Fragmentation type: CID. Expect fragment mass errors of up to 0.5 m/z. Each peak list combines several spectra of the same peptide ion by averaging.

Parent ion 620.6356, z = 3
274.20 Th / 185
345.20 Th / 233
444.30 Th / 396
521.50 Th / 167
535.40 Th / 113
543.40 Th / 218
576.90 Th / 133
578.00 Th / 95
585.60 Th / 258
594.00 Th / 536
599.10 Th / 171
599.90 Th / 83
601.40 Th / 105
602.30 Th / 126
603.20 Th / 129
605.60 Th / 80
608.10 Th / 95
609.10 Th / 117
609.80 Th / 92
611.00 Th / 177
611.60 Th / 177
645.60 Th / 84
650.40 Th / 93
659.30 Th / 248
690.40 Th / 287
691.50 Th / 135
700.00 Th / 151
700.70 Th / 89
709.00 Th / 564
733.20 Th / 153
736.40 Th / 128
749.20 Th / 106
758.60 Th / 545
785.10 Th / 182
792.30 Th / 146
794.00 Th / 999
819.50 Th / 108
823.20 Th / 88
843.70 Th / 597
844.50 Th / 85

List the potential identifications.
HNDFSPDDLEFVVAVR
P(correct): 0.99

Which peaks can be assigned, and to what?
mz,ion
274.20,y(2) +VR
345.20,y(3) +A
444.30,y(4) +V
543.40,y(5) +V
690.40,y(6) +F
819.50,y(7) +E
521.50,b(9) 2+
659.30,b(11) 2+ +EF
709.00,b(12) 2+ +V
758.60,b(13) 2+ +V
794.00,b(14) 2+ +A
843.70,b(15) 2+ +V
576.90,b(10)-H2O 2+
650.40,b(11)-H2O 2+
700.00,b(12)-H2O 2+
691.50,y(6) M+1

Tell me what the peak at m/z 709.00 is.
At m/z 709.00: b(12) 2+, corresponding to the first 12 residues (HNDFSPDDLEFV), charge 2+.

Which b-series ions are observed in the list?
b9, b11, b12, b13, b14 and b15.